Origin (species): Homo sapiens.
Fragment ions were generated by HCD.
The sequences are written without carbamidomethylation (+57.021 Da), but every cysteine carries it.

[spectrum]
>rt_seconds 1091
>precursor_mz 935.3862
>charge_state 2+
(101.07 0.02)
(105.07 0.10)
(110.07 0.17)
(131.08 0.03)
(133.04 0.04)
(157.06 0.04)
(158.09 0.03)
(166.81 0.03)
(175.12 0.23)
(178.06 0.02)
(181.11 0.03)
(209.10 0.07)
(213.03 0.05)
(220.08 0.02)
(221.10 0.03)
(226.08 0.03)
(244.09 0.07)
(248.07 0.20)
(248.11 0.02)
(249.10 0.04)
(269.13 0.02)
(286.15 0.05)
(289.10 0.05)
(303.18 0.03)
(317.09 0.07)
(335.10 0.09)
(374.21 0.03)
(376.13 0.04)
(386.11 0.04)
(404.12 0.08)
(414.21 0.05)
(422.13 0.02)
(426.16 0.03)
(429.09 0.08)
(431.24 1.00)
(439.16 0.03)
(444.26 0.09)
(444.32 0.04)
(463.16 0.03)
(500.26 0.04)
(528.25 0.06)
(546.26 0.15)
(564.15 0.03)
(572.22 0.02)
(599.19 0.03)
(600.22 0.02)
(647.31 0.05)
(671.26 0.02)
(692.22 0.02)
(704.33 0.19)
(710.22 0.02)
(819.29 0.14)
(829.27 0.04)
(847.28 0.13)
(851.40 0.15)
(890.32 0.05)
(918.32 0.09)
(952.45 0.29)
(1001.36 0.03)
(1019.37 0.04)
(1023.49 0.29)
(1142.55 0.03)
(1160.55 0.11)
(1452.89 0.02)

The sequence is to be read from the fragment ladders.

Neutral mass 1868.758 Da (precursor m/z 935.3862, 2+).

In the y series, reading runs from the C-terminus and begins at water plus a proton (19.018):
y1 175.12: +156.10 = R
y2 303.18: +128.06 = Q
y3 374.21: +71.03 = A
y4 431.24: +57.03 = G
y5 546.26: +115.02 = a mass that would fit D
y6 647.31: +101.05 = T
y7 704.33: +57.02 = G
y8 851.40: +147.07 = F
y9 952.45: +101.05 = T
y10 1023.49: +71.04 = A
y11 1160.55: +137.06 = H
Subtract the last y ion from the whole peptide (MH+): 709.22 = residues left unassigned

b series, reading in from the N-terminus, initial value a proton (1.007):
b2 248.07: +247.06 = possibly C(+57.02) + S
b3 335.10: +87.03 = S
b4 422.13: +87.03 = S
b6 710.22: +288.09 = possibly C(+57.02) + Q
b7 847.28: +137.06 = H
b8 918.32: +71.04 = A
b9 1019.37: +101.05 = T

That gives [247.06 Da]SS[288.09 Da]HATFGT[115.02 Da]GAQR; these steps do not settle the rest.

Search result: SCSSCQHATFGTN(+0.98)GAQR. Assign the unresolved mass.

247.06 Da is SC(+57.02), whose residues add up to 247.063.
288.09 Da is C(+57.02)Q, whose residues add up to 288.089.
115.02 Da is N(+0.98), whose residues add up to 115.027.
Its calculated mass is 1868.753 Da, and the precursor gives 1868.758.

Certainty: confident
Peak identities:
| m/z | ion |
|---|---|
| 431.24 | y4 |
| 952.45 | y9 |
| 1023.49 | y10 |
| 175.12 | y1 |
| 248.07 | b2 |
| 704.33 | y7 |
| 110.07 | Imm-H |
| 546.26 | y5 |
| 851.40 | y8 |
| 819.29 | a7 |
| 847.28 | b7 |
| 1160.55 | y11 |
| 335.10 | b3 |
| 918.32 | b8 |
| 404.12 | b4-H2O |
| 209.10 | int. HA |
| 244.09 | int. N(+0.98)GA |
| 317.09 | b3-H2O |
| 414.21 | y4-NH3 |
| 647.31 | y6 |
| 286.15 | y2-NH3 |
| 289.10 | int. CQ |
| 890.32 | a8 |
| 133.04 | Imm-C(cam) |
| 376.13 | int. SCQ |
| 1019.37 | b9 |
| 829.27 | b7-H2O |
| 303.18 | y2 |
| 463.16 | int. SSCQ |
| 158.09 | y1-NH3 |
| 374.21 | y3 |
| 1001.36 | b9-H2O |
| 564.15 | b5-H2O |
| 426.16 | int. CQH |
| 181.11 | int. HA-CO |
| 710.22 | b6 |
| 422.13 | b4 |
| 101.07 | Imm-Q |
| 220.08 | a2 |
| 692.22 | b6-H2O |